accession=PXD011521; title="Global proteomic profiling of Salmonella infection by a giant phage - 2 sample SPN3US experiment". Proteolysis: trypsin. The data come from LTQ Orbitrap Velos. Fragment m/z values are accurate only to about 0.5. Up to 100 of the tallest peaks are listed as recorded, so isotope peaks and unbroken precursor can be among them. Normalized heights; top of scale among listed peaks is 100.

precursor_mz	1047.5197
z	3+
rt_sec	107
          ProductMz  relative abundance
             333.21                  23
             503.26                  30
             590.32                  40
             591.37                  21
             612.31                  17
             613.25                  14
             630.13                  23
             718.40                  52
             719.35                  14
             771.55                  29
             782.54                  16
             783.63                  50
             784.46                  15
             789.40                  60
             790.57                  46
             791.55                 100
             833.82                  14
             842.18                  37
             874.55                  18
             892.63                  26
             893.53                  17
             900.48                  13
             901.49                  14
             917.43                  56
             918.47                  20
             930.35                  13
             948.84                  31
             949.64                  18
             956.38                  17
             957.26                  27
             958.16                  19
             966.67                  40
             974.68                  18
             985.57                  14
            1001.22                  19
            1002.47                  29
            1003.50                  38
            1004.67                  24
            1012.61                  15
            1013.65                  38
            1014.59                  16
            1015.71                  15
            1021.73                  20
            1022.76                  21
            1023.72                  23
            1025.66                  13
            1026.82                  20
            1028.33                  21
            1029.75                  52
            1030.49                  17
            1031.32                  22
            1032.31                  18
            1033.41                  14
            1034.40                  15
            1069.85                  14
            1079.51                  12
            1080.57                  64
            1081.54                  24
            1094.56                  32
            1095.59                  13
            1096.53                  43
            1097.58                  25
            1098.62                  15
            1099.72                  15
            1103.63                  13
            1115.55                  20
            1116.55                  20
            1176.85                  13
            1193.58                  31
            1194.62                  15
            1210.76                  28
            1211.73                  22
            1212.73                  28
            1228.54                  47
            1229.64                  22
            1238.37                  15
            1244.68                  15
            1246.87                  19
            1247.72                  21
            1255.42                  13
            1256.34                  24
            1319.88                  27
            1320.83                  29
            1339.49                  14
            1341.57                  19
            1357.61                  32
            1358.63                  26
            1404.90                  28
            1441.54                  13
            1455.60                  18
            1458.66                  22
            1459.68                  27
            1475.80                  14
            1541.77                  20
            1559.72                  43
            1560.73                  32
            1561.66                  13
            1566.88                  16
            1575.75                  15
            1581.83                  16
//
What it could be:
  ELGSNEPFQLLETTP[+15.9949]QFIYQAQSGLTGR (leaning)
Fragment ions: 791.55 [y14++]; 1080.57 [y10]; 789.40 [y8]; 917.43 [y9]; 718.40 [y7]; 1228.54 [b11]; 1559.72 [b14]; 590.32 [y6]; 1013.65 [y18++]; 842.18 [y15++]; 1560.73 [b14 iso1]; 1357.61 [b12]; 1193.58 [y11]; 503.26 [y5]; 1002.47 [b9]; 1320.83 [y23++]; 1404.90 [b25++]; 1319.88 [b23++]; 957.26 [y17++]; 1358.63 [b12 iso1]; 892.63 [y16++]; 1256.34 [y22++]; 1081.54 [y10 iso1]; 333.21 [y3]; 1229.64 [b11 iso1]; 1458.66 [b13]; 591.37 [y6 iso1]; 918.47 [y9 iso1]; 1115.55 [b10]; 1541.77 [b14-H2O]; 974.68 [b17++]; 1581.83 [y14]; 1194.62 [y11 iso1]; 719.35 [y7 iso1]; 900.48 [y9-NH3]; 1103.63 [b19-H2O++]